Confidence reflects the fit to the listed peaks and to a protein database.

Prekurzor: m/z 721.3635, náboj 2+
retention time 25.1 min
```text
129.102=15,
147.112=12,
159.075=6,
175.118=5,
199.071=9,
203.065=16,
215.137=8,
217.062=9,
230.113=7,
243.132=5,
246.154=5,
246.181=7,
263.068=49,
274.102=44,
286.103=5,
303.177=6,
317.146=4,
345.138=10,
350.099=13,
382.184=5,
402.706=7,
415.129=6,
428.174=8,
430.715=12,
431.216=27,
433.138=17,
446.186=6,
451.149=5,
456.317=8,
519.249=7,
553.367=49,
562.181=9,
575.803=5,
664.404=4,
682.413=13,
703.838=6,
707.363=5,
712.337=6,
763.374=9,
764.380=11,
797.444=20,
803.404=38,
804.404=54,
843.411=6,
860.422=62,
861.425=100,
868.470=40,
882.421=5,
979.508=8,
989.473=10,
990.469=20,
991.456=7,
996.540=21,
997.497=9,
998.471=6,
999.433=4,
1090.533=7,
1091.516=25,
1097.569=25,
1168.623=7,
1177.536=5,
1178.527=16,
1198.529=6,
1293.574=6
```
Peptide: SDAATQADEPPIVK
Conf.: high
Alternatives: nothing close
PTMs: none
Molecular formula: C61H100N16O24
Mass error: +1.9 ppm
Explained intensity: 35%
Backbone bonds with an ion: 11 of 13
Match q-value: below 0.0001
Protein's organism: Caenorhabditis elegans
Measured neutral mass: 1440.712 Da
Order taken from the database: S1-D2, P11-I12
What each peak is: {"y1-H2O": 129.10, "y1": 147.11, "b2": 203.07, "y2": 246.18, "b3": 274.10, "a4": 317.15, "b4": 345.14, "b5-H2O": 428.17, "b5": 446.19, "y4": 456.32, "y5": 553.37, "y11-H2O²⁺": 575.80, "y6-H2O": 664.40, "y6": 682.41, "y7": 797.44, "y8": 868.47, "y9-NH3": 979.51, "y9": 996.54, "y10": 1097.57, "y11": 1168.62, "b12-H2O": 1178.53}

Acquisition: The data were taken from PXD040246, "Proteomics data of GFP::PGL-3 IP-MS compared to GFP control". organism=Caenorhabditis elegans. Conditions of this sample: material: embryos; treatment: heat stress (26 °C); extract: GFP-Trap immunoprecipitation. The digestion used trypsin. Fragmentation was carried out by HCD, with Orbitrap Exploris 480 as the instrument.